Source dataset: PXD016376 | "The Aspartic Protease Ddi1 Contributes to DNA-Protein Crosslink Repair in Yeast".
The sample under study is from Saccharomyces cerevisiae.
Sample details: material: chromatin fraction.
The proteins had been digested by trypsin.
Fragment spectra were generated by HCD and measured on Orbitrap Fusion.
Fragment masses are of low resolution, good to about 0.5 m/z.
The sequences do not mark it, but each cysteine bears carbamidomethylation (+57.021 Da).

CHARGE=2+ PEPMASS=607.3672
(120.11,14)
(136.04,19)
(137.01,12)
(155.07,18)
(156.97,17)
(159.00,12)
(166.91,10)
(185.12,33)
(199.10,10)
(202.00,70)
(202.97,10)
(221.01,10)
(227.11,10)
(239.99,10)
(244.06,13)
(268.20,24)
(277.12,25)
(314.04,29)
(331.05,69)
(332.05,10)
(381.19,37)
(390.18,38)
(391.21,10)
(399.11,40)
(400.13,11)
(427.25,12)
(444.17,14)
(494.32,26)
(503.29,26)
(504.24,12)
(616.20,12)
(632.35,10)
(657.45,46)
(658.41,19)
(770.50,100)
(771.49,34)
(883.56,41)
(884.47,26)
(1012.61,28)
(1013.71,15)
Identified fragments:
| m/z | ion |
|---|---|
| 155.07 | y1 +K(+8) |
| 268.20 | y2 +L |
| 381.19 | y3 +I |
| 494.32 | y4 +L |
| 657.45 | y5 +Y |
| 770.50 | y6 +L |
| 883.56 | y7 +I |
| 1012.61 | y8 +E |
| 202.00 | b2 +SN |
| 331.05 | b3 +E |
| 444.17 | b4 +I |
| 314.04 | b3-NH3 |
| 427.25 | b4-NH3 |
| 136.04 | Imm-Y |
| 658.41 | y5 isotope |
| 771.49 | y6 isotope |
| 884.47 | y7 isotope |
| 1013.71 | y8 isotope |
Possible sequences:
1. SNEILYLILK(+8), probability 0.99
Modifications: a heavy SILAC label on K10; Intensity explained: 64%; Cleavages seen: 8 of 9; Protein: Importin beta SMX1 (SXM1, Q04175); Residues: 191-200; Species: Saccharomyces cerevisiae